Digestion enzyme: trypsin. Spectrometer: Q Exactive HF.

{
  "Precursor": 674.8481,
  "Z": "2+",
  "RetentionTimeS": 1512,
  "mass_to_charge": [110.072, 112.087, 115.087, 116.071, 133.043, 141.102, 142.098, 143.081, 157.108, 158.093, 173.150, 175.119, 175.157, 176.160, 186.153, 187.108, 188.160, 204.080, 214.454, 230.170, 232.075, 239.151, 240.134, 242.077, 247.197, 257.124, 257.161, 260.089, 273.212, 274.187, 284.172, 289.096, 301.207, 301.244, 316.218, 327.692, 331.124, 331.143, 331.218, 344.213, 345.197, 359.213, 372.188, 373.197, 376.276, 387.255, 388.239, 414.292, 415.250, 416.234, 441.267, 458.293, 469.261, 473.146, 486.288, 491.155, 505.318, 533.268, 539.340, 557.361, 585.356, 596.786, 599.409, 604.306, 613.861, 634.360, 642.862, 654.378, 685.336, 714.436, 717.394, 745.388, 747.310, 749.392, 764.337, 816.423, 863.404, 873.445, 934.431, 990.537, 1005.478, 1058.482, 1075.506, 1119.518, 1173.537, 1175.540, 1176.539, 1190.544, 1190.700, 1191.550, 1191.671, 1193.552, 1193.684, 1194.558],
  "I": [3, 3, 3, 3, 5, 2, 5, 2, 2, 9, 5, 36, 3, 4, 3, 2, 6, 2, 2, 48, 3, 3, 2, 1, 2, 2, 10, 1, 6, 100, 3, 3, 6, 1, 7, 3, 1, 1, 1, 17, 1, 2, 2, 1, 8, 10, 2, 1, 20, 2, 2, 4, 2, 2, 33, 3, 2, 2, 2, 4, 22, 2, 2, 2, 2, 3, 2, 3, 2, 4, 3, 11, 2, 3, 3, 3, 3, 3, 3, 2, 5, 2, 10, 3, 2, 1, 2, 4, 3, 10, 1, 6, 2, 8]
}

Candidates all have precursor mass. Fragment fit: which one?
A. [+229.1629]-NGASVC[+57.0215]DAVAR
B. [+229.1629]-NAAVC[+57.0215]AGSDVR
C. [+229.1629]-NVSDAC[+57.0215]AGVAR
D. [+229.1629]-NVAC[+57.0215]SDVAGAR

Candidate B. Tally of matched b and y ions: 3 for A, 15 for B, 3 for C and 3 for D.

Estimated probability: 0.99
Matched peaks: 175.119 -> y1, 274.187 -> y2, 533.268 -> y5, 604.306 -> y6, 764.337 -> y7, 863.404 -> y8, 1005.478 -> y10, 344.213 -> b1, 415.250 -> b2, 486.288 -> b3, 585.356 -> b4, 745.388 -> b5, 816.423 -> b6, 873.445 -> b7, 1075.506 -> b9, 157.108 -> y1-H2O, 158.093 -> y1-NH3, 257.161 -> y2-NH3, 372.188 -> y3-NH3, 747.310 -> y7-NH3, 469.261 -> b3-NH3, 1058.482 -> b9-NH3, 316.218 -> a1, 387.255 -> a2, 458.293 -> a3, 557.361 -> a4, 717.394 -> a5, 115.087 -> AA-CO internal, 143.081 -> AA internal, 204.080 -> C[+57.0215]A-CO internal, 232.075 -> C[+57.0215]A internal, 242.077 -> GSD-H2O internal, 260.089 -> GSD internal, 289.096 -> C[+57.0215]AG internal, 331.124 -> AGSD internal, 331.143 -> AVC[+57.0215] internal, 112.087 -> immonium R-NH3, 133.043 -> immonium C(cam), 230.170 -> whole tag